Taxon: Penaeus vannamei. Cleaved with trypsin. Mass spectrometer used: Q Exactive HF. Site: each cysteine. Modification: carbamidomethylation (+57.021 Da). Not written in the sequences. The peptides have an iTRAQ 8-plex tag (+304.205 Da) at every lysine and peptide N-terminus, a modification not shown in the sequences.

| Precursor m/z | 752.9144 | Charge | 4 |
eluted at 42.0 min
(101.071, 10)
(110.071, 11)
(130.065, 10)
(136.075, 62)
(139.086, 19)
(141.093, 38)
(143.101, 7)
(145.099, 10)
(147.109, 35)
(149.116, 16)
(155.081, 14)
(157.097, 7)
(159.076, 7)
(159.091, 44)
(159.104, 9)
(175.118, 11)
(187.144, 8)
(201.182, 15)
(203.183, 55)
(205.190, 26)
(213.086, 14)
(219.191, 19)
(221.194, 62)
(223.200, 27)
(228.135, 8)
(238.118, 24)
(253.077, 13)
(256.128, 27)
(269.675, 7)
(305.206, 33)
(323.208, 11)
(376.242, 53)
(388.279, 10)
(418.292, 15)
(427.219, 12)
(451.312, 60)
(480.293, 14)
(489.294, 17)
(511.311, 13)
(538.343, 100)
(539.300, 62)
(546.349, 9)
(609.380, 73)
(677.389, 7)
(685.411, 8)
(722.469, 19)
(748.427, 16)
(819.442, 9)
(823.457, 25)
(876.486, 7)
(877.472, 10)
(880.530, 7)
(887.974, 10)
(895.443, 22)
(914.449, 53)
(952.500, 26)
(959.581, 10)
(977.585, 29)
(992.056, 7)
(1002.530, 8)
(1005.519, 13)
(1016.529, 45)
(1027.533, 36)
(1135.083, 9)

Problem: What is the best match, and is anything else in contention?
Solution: AYPDYIWKEEQPGTLASK, 99%

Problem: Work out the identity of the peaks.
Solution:
451.31 y1+
538.34 y2+
269.68 y2++
609.38 y3+
722.47 y4+
880.53 y6+
977.59 y7+
489.29 y7++
376.24 b1+
539.30 b2+
914.45 b5+
1027.53 b6+
823.46 b8++
887.97 b9++
952.50 b10++
1016.53 b11++
959.58 y7-H2O+
480.29 y7-H2O++
1135.08 b14-H2O++
511.31 a2+
155.08 internal PG
159.08 internal GT
213.09 internal PD
238.12 internal PGT-H2O
256.13 internal PGT
819.44 internal KEEQ
101.07 imm. Q
136.08 imm. Y
159.09 imm. W

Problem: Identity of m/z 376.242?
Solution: Peak at m/z 376.242, assigned b1+: the first residue (A), charge 1+.

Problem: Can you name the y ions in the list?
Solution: y1, y2, y3, y4, y6 and y7.

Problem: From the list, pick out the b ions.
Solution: b1, b2, b5, b6, b8, b9, b10 and b11.